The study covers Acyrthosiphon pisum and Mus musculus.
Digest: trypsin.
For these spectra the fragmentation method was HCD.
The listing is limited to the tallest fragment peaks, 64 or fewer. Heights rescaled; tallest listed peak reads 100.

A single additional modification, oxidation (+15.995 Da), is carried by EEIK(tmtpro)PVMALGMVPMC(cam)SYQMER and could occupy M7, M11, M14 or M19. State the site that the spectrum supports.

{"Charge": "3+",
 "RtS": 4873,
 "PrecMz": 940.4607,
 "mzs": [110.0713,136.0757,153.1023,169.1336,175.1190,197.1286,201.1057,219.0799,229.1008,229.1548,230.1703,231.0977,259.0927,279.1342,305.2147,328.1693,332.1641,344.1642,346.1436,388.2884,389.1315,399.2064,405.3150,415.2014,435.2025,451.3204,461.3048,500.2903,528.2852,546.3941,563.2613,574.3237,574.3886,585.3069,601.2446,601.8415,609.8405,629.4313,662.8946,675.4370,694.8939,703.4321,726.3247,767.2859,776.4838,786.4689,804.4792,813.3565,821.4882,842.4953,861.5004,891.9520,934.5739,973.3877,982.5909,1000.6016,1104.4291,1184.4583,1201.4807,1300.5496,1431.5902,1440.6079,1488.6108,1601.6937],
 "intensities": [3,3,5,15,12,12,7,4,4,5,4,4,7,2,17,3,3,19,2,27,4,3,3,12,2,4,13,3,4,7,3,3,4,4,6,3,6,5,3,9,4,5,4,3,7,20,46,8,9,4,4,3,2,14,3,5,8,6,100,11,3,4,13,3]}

b8++ at 609.8405, b10++ at 694.8939 and y12+ at 1488.6108: consistent with M7, not with M11. Modification at M7 explains y9+ at 1201.4807, y10+ at 1300.5496 and y12+ at 1488.6108; modification at M14 does not. On the basis of y7+ at 973.3877, y9+ at 1201.4807 and y12+ at 1488.6108, the site that fits is M7, not M19. The modification is on M7: EEIK(tmtpro)PVM(ox)ALGMVPMC(cam)SYQMER.

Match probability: 99%
Assignments: 136.0757 [imm(Y)], 169.1336 [internal PV-CO], 175.1190 [y1+], 197.1286 [internal PV], 201.1057 [internal PM-CO], 219.0799 [internal M(ox)A], 229.1008 [internal PM], 231.0977 [a2+], 259.0927 [b2+], 305.2147 [intact tag], 328.1693 [internal MVP], 332.1641 [internal M(ox)AL], 344.1642 [internal PVM(ox)], 389.1315 [internal PMC(cam)], 415.2014 [internal PVM(ox)A], 435.2025 [y3+], 528.2852 [internal PVM(ox)AL], 546.3941 [internal IK(tmtpro)], 563.2613 [y4+], 574.3237 [b7++], 585.3069 [internal PVM(ox)ALG], 601.2446 [y9++], 609.8405 [b8++], 629.4313 [internal K(tmtpro)PV], 675.4370 [internal EIK(tmtpro)], 694.8939 [b10++], 726.3247 [y5+], 767.2859 [internal PMC(cam)SYQ], 776.4838 [a4+], 786.4689 [b4-H2O+], 804.4792 [b4+], 813.3565 [y6+], 973.3877 [y7+], 982.5909 [b6-H2O+], 1000.6016 [b6+], 1104.4291 [y8+], 1184.4583 [y9-NH3+], 1201.4807 [y9+], 1300.5496 [y10+], 1431.5902 [y11+], 1488.6108 [y12+], 1601.6937 [y13+]